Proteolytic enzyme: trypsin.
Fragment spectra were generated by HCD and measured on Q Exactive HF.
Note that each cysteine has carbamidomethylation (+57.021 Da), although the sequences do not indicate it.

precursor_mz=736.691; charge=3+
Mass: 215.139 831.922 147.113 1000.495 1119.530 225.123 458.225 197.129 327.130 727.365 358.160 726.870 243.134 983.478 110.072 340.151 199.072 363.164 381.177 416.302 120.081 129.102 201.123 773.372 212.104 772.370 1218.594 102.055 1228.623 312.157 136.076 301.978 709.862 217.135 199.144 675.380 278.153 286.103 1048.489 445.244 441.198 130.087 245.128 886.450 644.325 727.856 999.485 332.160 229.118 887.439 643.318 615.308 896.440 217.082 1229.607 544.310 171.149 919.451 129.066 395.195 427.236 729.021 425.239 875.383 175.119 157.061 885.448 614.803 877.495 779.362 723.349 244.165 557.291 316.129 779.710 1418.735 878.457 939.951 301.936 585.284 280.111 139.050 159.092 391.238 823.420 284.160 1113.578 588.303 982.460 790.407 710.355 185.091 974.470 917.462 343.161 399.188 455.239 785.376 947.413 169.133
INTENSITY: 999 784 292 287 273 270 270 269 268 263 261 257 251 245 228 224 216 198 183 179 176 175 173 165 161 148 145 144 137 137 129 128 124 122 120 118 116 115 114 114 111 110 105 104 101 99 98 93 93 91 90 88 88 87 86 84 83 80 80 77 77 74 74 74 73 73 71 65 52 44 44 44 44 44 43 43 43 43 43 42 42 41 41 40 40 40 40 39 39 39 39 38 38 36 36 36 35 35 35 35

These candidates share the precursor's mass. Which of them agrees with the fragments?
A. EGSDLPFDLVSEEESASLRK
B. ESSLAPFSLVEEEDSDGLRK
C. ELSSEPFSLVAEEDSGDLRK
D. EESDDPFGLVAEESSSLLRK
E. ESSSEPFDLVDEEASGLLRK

The answer is C. Number of matched b and y ions: 2 for A, 9 for B, 15 for C, 2 for D and 3 for E.

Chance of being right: 99%
Fragment ions: 102.06 a1+; 120.08 imm. F; 129.10 y1-H2O+; 130.09 y1-NH3+; 147.11 y1+; 215.14 a2+; 225.12 b2-H2O+; 243.13 b2+; 312.16 b3-H2O+; 332.16 int. PFS; 399.19 b4-H2O+; 416.30 y3+; 445.24 int. PFSL; 544.31 int. PFSLV; 675.38 y6+; 709.86 y13++; 773.37 y7-NH3+; 790.41 y7+; 823.42 y15-NH3++; 831.92 y15++; 887.44 y16-H2O++; 896.44 y16++; 919.45 y8+; 939.95 y17++; 974.47 y18-H2O++; 983.48 y18++; 1048.49 y9+; 1119.53 y10+; 1218.59 y11+; 1418.74 y13+
Probable co-eluting peptide: ELDINIEHDLMK, 2+, precursor 735.37. Ions: 278.15 y2+; 358.16 b3+; 391.24 y3+; 772.37 y6+; 885.45 y7+